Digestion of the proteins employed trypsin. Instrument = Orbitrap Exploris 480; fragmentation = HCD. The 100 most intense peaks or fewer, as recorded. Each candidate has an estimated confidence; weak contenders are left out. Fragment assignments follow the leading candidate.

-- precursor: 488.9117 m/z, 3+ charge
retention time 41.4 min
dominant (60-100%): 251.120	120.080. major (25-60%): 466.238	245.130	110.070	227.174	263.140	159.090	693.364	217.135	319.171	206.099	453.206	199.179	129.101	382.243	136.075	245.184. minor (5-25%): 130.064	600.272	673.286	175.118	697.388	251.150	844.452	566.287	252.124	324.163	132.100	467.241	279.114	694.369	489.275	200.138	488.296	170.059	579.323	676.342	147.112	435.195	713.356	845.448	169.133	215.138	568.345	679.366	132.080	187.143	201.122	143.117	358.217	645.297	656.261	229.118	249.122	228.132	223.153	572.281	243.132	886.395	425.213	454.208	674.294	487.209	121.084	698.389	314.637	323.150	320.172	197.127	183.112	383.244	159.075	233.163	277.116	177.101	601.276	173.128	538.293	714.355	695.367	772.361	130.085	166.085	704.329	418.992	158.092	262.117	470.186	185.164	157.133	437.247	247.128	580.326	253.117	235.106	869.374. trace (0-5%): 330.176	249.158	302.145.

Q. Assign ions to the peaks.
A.
mz,ion
175.118,y_1
319.171,y_3
466.238,y_4
579.323,y_5
693.364,y_6
487.209,b_4
673.286,b_5
772.361,b_6
886.395,b_7
158.092,y_1-NH3
302.145,y_3-NH3
676.342,y_6-NH3
470.186,b_4-NH3
235.106,b_4-H2O^2
656.261,b_5-NH3
869.374,b_7-NH3
435.195,b_7-NH3^2
645.297,a_5
120.080,immonium F
159.090,immonium W
121.084,immonium F M+1
320.172,y_3 M+1
467.241,y_4 M+1
580.326,y_5 M+1
674.294,b_5 M+1
694.369,y_6 M+1
695.367,y_6 M+2

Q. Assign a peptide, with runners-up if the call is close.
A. {"KDDQWVNIFGSR": "secure, 99%"}

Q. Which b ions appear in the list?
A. b4, b5, b6 and b7.

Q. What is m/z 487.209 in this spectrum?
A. m/z 487.209 is identified as b_4, representing the first 4 residues (KDDQ), charge 1+.